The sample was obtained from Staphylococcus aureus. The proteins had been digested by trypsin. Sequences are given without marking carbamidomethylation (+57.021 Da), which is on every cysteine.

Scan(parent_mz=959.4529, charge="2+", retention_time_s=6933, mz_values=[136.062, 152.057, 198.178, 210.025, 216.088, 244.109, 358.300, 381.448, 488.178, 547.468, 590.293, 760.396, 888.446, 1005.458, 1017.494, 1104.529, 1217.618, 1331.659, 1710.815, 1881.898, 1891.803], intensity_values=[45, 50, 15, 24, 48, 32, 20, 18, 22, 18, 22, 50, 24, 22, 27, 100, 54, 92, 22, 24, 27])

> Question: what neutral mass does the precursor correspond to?
1916.891 Da, i.e. (m/z − 1.00728) × 2.

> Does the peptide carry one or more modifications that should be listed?
No, none to report.

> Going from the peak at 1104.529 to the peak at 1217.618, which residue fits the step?
The gap is 113.089, which matches leucine or isoleucine (L/I), residue mass 113.084.

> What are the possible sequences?
GWEDVNLSEQGINEATR (near certain)

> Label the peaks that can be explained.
{"y10": 1104.53, "y12": 1331.66, "y11": 1217.62, "y7": 760.40, "b2": 244.11, "y9": 1017.49, "b4": 488.18, "y5": 590.29}

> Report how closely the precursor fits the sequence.
m/z calculated: 959.4505. Resulting error: +2.5 ppm.

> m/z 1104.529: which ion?
m/z 1104.529 represents y10, namely the last 10 residues (SEQGINEATR), charge 1+.

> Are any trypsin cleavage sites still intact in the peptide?
Zero.

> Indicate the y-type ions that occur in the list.
y5, y7, y9, y10, y11 and y12.